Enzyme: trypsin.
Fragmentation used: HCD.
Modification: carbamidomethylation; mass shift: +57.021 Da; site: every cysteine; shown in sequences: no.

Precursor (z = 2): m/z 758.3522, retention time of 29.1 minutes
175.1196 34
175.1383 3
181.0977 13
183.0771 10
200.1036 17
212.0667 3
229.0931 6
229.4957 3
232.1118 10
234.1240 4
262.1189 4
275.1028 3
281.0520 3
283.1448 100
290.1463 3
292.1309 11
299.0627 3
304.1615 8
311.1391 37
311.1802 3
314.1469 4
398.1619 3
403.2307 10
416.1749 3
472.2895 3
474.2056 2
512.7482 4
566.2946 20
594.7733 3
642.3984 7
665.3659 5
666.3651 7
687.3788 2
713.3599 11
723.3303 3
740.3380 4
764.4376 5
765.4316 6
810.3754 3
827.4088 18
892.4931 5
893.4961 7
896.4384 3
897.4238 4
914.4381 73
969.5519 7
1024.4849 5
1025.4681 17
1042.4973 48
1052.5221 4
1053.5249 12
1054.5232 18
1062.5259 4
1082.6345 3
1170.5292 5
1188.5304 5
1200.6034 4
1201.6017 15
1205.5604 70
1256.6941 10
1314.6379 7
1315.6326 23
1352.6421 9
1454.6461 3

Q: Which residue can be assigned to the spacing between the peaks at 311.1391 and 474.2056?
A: Subtraction gives 163.0665, which matches the residue mass of tyrosine (Y) (163.0633).

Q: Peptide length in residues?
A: Length: 11 residues.

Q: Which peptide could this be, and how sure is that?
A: YFYQSNFYVER
Conf.: very high
Other possibilities: none found

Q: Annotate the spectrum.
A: y_1 175.1196, int. NF-CO 234.1240, int. NF 262.1189, a_2 283.1448, int. YQ 292.1309, y_2 304.1615, b_2 311.1391, y_3 403.2307, b_3 474.2056, y_8-H2O^2 512.7482, y_4 566.2946, y_9-NH3^2 594.7733, y_5 713.3599, y_6-NH3 810.3754, y_6 827.4088, y_7 914.4381, y_8-H2O 1024.4849, y_8-NH3 1025.4681, y_8 1042.4973, y_9-NH3 1188.5304, y_9 1205.5604, y_10 1352.6421
Another precursor seems to contribute: AQNFCQVVYLDR (2+), giving b_2 200.1036, y_2 290.1463, b_3 314.1469, y_5 665.3659, y_7 892.4931, y_8 1052.5221